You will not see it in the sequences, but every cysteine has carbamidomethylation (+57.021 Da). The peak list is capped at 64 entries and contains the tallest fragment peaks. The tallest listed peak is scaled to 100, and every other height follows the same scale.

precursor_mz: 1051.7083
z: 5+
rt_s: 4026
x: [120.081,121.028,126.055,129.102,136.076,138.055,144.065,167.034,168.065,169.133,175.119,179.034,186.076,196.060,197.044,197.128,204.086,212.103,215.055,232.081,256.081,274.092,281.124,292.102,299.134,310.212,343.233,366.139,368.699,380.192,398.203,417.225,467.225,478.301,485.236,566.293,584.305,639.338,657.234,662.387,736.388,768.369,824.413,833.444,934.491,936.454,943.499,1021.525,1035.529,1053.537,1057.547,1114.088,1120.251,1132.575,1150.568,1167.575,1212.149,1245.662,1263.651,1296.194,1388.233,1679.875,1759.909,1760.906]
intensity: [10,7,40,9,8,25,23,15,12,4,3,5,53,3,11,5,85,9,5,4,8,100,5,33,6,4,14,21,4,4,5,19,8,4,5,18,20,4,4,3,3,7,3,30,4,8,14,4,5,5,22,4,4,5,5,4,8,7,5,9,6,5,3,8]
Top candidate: unassigned
Neutral mass: 5253.505 Da

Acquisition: Peptides were produced with trypsin as the protease. Mass spectrometer used: Q Exactive HF-X.